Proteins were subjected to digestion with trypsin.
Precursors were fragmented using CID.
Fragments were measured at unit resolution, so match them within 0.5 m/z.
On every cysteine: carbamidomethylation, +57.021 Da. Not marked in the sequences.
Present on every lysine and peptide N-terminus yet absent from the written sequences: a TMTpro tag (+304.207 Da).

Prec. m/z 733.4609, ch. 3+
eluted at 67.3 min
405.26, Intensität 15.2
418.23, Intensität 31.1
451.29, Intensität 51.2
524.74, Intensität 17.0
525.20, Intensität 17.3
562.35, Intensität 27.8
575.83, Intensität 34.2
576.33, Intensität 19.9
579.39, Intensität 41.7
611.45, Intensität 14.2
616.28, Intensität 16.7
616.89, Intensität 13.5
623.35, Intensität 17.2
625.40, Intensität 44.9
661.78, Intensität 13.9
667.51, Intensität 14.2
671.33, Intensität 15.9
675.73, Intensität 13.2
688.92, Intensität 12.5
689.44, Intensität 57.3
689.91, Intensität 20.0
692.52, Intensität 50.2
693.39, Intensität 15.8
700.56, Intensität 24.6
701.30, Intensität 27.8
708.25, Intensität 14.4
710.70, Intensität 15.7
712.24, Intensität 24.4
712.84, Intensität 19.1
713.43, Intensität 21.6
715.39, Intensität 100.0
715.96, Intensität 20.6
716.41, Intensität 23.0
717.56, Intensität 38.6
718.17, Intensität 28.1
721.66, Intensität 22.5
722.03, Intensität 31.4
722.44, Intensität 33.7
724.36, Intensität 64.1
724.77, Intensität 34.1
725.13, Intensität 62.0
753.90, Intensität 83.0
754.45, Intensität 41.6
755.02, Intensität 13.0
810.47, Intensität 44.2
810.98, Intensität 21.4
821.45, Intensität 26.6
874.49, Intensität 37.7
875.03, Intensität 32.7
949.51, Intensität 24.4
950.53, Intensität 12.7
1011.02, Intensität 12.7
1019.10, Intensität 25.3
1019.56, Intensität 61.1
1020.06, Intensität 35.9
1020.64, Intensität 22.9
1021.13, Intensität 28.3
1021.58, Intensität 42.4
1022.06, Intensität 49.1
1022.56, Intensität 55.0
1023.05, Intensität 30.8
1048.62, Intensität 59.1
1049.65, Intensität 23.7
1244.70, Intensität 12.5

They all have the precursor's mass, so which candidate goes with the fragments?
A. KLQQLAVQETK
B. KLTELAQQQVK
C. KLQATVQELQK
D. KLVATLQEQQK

The answer is KLQATVQELQK, option C.

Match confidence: 99%
Annotation:
451.29: y(1)+
579.39: y(2)+
692.52: y(3)+
821.45: y(4)+
949.51: y(5)+
1048.62: y(6)+
524.74: y(6)++
576.33: b(5)++
625.40: b(6)++
689.44: b(7)++
753.90: b(8)++
810.47: b(9)++
874.49: b(10)++
562.35: y(2)-NH3+
693.39: y(3)+ M+1
950.53: y(5)+ M+1